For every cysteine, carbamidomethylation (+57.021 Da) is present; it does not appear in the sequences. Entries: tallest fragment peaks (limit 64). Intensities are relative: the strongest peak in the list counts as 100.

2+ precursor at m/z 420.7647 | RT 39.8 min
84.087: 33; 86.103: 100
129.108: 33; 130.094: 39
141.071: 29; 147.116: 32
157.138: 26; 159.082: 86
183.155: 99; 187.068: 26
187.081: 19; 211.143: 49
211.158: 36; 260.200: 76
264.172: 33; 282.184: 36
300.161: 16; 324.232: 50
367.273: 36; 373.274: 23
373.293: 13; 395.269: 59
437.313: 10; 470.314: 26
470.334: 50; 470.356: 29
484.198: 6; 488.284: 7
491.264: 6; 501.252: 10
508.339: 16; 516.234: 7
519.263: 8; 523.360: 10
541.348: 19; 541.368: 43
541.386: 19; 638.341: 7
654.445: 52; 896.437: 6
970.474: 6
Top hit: DALAPLLK, 0.99
PTMs: none
Molecular formula: C39H69N9O11
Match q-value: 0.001
Protein match: Bifunctional protein GlmU (glmU, A0AAE7PNB7)
Position in protein: 113-120
Peak labels:
84.087: 33 unassigned; 86.103: 100 unassigned
129.108: 33 unassigned; 130.094: 39 unassigned
141.071: 29 unassigned; 147.116: 32 y1
157.138: 26 unassigned; 159.082: 86 a2
183.155: 99 unassigned; 187.068: 26 b2
187.081: 19 unassigned; 211.143: 49 unassigned
211.158: 36 unassigned; 260.200: 76 y2
264.172: 33 unassigned; 282.184: 36 int. LAP
300.161: 16 b3; 324.232: 50 int. PLL
367.273: 36 unassigned; 373.274: 23 y3
373.293: 13 unassigned; 395.269: 59 int. LAPL
437.313: 10 unassigned; 470.314: 26 unassigned
470.334: 50 y4; 470.356: 29 unassigned
484.198: 6 unassigned; 488.284: 7 unassigned
491.264: 6 unassigned; 501.252: 10 unassigned
508.339: 16 unassigned; 516.234: 7 unassigned
519.263: 8 unassigned; 523.360: 10 unassigned
541.348: 19 unassigned; 541.368: 43 y5
541.386: 19 unassigned; 638.341: 7 unassigned
654.445: 52 y6; 896.437: 6 unassigned
970.474: 6 unassigned

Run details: Recorded for this sample: organism: Helicobacter pylori. Protein digestion was performed with trypsin.